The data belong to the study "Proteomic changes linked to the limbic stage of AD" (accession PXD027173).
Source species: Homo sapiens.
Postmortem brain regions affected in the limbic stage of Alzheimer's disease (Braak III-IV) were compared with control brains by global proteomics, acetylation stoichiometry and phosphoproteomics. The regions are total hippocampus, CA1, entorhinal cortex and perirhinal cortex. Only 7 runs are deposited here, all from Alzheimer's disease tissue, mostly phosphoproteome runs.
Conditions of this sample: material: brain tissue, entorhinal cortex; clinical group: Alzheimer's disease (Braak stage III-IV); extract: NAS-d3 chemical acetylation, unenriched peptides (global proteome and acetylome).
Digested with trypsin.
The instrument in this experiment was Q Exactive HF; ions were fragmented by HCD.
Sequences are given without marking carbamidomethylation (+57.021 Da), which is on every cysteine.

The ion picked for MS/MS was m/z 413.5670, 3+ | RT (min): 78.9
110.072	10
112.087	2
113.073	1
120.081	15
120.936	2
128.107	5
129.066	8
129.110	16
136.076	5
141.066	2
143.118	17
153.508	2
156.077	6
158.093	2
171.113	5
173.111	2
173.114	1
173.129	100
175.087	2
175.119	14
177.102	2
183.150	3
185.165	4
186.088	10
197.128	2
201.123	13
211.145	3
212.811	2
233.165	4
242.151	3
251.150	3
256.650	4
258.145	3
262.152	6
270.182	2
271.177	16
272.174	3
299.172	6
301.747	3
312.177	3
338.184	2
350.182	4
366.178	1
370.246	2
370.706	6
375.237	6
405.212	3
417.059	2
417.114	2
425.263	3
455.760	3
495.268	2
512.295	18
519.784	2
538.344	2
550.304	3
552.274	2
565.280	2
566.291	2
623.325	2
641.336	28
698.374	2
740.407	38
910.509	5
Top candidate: SLGAGIVEHLSR
ID confidence: very strong
Modified residues: none
Formula: C53H91N17O17
Mass error: +1.0 ppm
Share of listed intensity explained: 71%
Bonds covered: 9 of 11
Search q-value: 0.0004
Protein: Excitatory amino acid transporter 1 (SLC1A3, P43003)
Species: Homo sapiens
Peak assignments:
a2	173.129
y6	740.407
y5	641.336
y4	512.295
int(LG-CO)	143.118
y1	175.119
b2	201.123
imm H	110.072
int(GAG)	186.088
int(GA)	129.066
int(LGAG)	299.172
y3	375.237
y6++	370.706
y2	262.152
y8	910.509
int(LG)	171.113
y4++	256.650
b3	258.145
y8++	455.760
int(LGA)	242.151
int(HL)	251.150
y10++	519.784
y5-H2O	623.325
y4-NH3	495.268
imm R-NH3	112.087
int(HLS)	338.184
int(GIV)	270.182
y1-NH3	158.093
int(VEH)	366.178